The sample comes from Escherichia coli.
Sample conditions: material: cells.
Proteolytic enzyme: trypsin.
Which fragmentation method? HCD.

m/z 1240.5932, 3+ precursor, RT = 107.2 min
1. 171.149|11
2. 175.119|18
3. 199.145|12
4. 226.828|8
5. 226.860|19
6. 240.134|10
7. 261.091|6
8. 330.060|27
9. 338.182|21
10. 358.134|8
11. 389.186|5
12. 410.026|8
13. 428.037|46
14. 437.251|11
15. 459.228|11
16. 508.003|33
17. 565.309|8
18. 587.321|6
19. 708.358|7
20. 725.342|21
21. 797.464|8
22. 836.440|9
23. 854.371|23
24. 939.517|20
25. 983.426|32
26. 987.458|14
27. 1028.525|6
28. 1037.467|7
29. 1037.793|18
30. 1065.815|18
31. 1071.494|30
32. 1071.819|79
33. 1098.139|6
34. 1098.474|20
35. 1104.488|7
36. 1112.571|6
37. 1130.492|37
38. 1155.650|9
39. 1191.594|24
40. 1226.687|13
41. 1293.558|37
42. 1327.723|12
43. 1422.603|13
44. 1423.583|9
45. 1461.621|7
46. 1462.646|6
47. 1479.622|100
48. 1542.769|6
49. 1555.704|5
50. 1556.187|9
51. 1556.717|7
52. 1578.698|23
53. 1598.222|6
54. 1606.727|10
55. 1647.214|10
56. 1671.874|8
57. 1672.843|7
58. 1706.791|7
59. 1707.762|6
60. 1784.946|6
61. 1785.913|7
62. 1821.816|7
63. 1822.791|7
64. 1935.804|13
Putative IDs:
1. VVMEKPLGTSLATSQEINDQVGEYFEEC[+57.0215]QVYR (secure)
Modifications: carbamidomethylation on C28
Chemical formula: C161H251N41O56S2
Theoretical neutral mass: 3718.7495 Da
Precursor error: +2.2 ppm
Cleavages seen: 21 of 31
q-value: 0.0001
Protein match: Glucose-6-phosphate 1-dehydrogenase (zwf, Q8XCJ6)
Precursor neutral mass: 3718.758 Da
Fragment assignments: 171.149 [a2]; 175.119 [y1]; 199.145 [b2]; 261.091 [int ME]; 338.182 [y2]; 358.134 [int NDQ]; 389.186 [int MEK]; 437.251 [y3]; 459.228 [b4]; 565.309 [y4]; 587.321 [b5]; 725.342 [y5]; 797.464 [b7]; 836.440 [b16++]; 854.371 [y6]; 983.426 [y7]; 1112.571 [b21-NH3++]; 1130.492 [y8]; 1155.650 [b11]; 1226.687 [b12]; 1293.558 [y9]; 1327.723 [b13]; 1422.603 [y10]; 1461.621 [y11-H2O]; 1479.622 [y11]; 1578.698 [y12]; 1671.874 [b16]; 1784.946 [b17]; 1935.804 [y15]